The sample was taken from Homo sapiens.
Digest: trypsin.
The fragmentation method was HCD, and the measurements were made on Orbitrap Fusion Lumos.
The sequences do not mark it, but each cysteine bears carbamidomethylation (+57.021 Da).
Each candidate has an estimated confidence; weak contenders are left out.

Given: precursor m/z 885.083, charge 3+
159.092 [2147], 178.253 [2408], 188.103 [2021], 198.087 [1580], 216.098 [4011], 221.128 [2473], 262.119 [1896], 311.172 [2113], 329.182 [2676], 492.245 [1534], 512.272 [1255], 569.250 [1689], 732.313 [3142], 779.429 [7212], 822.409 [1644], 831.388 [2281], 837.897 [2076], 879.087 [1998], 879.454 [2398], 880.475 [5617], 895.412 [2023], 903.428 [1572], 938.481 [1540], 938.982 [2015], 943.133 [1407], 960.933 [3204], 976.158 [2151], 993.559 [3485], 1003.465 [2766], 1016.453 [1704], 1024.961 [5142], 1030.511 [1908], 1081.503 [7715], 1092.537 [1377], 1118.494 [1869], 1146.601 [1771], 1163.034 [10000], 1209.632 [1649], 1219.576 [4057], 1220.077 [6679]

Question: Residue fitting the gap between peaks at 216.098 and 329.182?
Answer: Observed 113.084, residue mass 113.084, matched to leucine or isoleucine (L/I).

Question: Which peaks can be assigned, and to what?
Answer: [(1163.034, "y19 2+"), (1081.503, "y18 2+"), (1220.077, "y20 2+ iso1"), (1024.961, "y17 2+"), (1219.576, "y20 2+"), (216.098, "b2"), (960.933, "y16 2+"), (732.313, "y5"), (1003.465, "y8"), (329.182, "b3"), (831.388, "y6"), (311.172, "b3-H2O"), (837.897, "y14 2+"), (895.412, "y15 2+"), (188.103, "a2"), (879.087, "precursor-H2O 3+"), (1118.494, "y9"), (1016.453, "y17-NH3 2+"), (569.250, "y4"), (198.087, "b2-H2O"), (903.428, "b16-NH3 2+"), (492.245, "b4")]

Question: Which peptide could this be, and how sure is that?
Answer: NTLYLQMN(+0.98)SLRAEDTAVYYCAR (confidence 98%)

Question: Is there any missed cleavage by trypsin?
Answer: The count is 1, after R11.

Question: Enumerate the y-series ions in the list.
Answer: y4, y5, y6, y8, y9, y14, y15, y16, y17, y18, y19 and y20.

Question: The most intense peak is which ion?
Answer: Ion: y19 2+. m/z: 1163.034. Corresponds to the last 19 residues (YLQMNSLRAEDTAVYYCAR), charge 2+.